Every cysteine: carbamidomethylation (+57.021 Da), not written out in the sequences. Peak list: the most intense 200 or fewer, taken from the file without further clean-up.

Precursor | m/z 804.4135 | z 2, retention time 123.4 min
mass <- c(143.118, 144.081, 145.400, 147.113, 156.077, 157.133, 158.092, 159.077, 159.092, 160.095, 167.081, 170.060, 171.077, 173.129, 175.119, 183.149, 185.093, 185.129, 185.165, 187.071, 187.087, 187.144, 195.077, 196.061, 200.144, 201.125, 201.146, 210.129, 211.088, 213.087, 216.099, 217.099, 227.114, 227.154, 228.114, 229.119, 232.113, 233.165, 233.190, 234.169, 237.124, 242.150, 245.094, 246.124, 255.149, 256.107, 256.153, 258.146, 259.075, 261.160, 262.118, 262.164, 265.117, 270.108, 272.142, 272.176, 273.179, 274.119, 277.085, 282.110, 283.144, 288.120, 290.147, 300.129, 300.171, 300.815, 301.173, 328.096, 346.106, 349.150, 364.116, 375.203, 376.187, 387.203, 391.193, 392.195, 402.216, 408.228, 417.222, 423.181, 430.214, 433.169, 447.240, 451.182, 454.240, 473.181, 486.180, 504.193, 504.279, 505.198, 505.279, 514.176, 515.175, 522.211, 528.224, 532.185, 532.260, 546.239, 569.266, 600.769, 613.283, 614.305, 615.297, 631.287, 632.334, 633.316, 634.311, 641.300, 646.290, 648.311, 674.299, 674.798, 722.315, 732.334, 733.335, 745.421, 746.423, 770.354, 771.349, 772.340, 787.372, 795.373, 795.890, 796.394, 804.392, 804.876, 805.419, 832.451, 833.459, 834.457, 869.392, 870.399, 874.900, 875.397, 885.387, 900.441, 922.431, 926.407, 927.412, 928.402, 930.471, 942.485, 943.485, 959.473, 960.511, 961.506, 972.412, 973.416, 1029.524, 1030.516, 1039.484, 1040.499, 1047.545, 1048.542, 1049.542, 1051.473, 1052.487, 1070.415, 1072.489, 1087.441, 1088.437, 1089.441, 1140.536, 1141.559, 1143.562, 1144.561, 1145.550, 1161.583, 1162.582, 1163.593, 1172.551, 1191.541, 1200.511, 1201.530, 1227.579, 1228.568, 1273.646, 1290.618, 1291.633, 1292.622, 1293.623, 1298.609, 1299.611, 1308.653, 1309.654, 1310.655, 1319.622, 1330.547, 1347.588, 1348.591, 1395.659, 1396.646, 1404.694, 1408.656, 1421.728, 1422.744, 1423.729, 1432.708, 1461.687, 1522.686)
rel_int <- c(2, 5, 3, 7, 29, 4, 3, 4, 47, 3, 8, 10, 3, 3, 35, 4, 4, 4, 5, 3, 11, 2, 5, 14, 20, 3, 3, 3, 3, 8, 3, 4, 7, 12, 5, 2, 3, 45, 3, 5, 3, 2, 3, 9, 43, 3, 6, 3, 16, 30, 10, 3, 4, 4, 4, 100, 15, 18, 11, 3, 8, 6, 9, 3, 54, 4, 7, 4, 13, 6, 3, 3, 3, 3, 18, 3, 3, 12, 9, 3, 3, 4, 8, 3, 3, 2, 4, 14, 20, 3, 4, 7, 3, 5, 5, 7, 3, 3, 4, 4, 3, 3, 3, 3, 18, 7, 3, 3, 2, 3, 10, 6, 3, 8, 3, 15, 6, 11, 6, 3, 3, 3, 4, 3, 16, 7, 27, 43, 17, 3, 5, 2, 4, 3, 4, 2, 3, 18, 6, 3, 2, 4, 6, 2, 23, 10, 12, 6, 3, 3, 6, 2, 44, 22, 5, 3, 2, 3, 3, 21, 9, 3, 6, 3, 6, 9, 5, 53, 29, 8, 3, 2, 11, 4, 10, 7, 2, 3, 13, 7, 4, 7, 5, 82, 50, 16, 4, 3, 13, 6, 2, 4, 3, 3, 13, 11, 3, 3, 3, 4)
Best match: WLFNSQSLQLTDR
Confidence in the match: 99%
Other possibilities: -
Chemical formula: C72H110N20O22 | Intensity explained: 52% | Cleavages seen: 12 of 12 | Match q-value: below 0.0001 | From protein: Cell adhesion molecule CEACAM1 (Ceacam1, P16573) | Protein positions: 355-367 | Observed mass: 1606.812 Da | Order not fixed by the main ion series: none
Fragment ions: y1-NH3+ 158.092, imm. W 159.092, imm. W isotope 160.095, SL-CO internal 173.129, y1+ 175.119, SL internal 201.125, SQ internal 216.099, LF-CO internal 233.165, LF-CO internal isotope 234.169, LQ internal 242.150, LF internal 261.160, FN internal 262.118, LF internal isotope 262.164, a2+ 272.176, a2+ isotope 273.179, y2+ 290.147, b2+ 300.171, b2+ isotope 301.173, FNS internal 349.150, LFN internal 375.203, y3+ 391.193, y3+ isotope 392.195, b3+ 447.240, y4+ 504.279, y4+ isotope 505.279, b5-NH3+ 631.287, y5+ 632.334, b5+ 648.311, y6+ 745.421, y6+ isotope 746.423, y7+ 832.451, y7+ isotope 833.459, y7+ 2nd isotope 834.457, y8-NH3+ 943.485, y8+ 960.511, y8+ isotope 961.506, y9-H2O+ 1029.524, y9+ 1047.545, y9+ isotope 1048.542, y9+ 2nd isotope 1049.542, y10-NH3+ 1144.561, y10+ 1161.583, y10+ isotope 1162.582, y10+ 2nd isotope 1163.593, y11-NH3+ 1291.633, y11+ 1308.653, y11+ isotope 1309.654, y11+ 2nd isotope 1310.655, y12+ 1421.728, y12+ isotope 1422.744

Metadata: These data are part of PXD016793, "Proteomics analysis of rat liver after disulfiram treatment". Species: Rattus norvegicus. The digestion used trypsin. Spectra were recorded on Q Exactive using HCD fragmentation.